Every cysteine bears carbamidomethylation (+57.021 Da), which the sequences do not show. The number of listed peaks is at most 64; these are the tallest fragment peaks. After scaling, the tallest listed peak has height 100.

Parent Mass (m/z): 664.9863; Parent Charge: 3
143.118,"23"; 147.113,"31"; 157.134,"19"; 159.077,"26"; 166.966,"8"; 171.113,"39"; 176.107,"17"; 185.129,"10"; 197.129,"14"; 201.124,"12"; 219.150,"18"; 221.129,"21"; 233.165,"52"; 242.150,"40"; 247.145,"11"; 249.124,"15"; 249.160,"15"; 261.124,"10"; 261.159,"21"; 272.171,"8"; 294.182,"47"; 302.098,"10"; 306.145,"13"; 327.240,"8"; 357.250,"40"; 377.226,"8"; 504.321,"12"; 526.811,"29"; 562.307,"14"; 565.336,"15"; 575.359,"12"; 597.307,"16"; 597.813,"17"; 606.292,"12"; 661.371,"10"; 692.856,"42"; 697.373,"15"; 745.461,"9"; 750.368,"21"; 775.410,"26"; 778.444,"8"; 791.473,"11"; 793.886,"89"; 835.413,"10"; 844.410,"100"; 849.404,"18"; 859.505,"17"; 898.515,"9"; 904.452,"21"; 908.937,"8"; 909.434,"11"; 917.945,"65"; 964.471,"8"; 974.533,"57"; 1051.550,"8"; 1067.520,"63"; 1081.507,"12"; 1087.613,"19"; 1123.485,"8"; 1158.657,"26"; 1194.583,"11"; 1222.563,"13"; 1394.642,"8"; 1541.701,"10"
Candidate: SAFTSDGWFRTGDTAVFK, probability 99%
Monoisotopic mass: 1991.9377 Da
Precursor mass error: -0.3 ppm
Matched intensity: 35%
Bond coverage: 9 of 17
Protein match: Malonate--CoA ligase ACSF3, mitochondrial (Acsf3, Q3URE1)
Protein positions: 443-460
Species: Mus musculus
Precursor neutral mass: 1991.937 Da
Residues whose order the peaks leave open: S1-A2, G7-D13, T14-A15
Peak annotations:
844.410,y15++
793.886,y14++
917.945,y16++
294.182,y2
692.856,y12++
147.113,y1
159.077,b2
750.368,y13++
565.336,y5
197.129,y3++
306.145,b3
909.434,y16-NH3++
908.937,y16-H2O++

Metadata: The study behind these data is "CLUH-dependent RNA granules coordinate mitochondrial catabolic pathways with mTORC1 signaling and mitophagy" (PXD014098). This sample is of Mus musculus origin. Sample conditions: material: primary hepatocytes; genotype: liver-specific Cluh knockout. Protein digestion was performed with trypsin. How were the spectra acquired? On Q Exactive, using HCD.